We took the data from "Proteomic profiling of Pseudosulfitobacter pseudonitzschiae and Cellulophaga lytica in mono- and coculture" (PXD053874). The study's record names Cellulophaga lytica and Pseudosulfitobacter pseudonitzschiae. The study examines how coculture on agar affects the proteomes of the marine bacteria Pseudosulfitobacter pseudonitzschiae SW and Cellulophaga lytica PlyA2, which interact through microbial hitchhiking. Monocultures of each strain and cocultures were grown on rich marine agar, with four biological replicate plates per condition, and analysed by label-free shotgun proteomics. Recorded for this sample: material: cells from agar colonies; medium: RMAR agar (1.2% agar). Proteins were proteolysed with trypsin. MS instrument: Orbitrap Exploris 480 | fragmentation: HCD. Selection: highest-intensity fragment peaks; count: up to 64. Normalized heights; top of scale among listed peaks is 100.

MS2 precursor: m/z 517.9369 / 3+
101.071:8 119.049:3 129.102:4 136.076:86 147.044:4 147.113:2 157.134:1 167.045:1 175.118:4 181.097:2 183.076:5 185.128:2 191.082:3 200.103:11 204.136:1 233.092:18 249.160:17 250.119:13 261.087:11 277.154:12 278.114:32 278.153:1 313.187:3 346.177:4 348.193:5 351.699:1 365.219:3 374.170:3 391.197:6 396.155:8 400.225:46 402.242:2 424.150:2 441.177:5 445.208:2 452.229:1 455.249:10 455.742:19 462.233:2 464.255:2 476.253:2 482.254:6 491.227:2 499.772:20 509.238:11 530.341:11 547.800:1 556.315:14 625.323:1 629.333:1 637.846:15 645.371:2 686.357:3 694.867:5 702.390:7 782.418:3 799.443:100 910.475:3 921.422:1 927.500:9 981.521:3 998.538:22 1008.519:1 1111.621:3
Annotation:
175.118	y1+
402.242	y3+
530.341	y4+
645.371	y5+
702.390	y6+
351.699	y6++
799.443	y7+
400.225	y7++
927.500	y8+
464.255	y8++
998.538	y9+
499.772	y9++
1111.621	y10+
556.315	y10++
637.846	y11++
694.867	y12++
278.114	b2+
441.177	b3+
782.418	y7-NH3+
910.475	y8-NH3+
455.249	y8-H2O++
455.742	y8-NH3++
547.800	y10-NH3++
629.333	y11-NH3++
686.357	y12-NH3++
261.087	b2-NH3+
424.150	b3-NH3+
250.119	a2+
157.134	IA-CO internal
185.128	IA internal
200.103	AQ internal
249.160	YI-CO internal
277.154	YI internal
313.187	IAQ internal
348.193	YIA internal
391.197	NYI internal
462.233	NYIA internal
476.253	YIAQ internal
101.071	imm. Q
136.076	imm. Y
Best match: YNYIAQPGDKNIR (0.99)
Elemental formula: C69H106N20O21; Theoretical neutral mass: 1550.7841 Da; Intensity explained: 86%; Bonds covered: 11 of 12; Precursor neutral mass: 1550.789 Da; Residues whose order the peaks leave open: N11-I12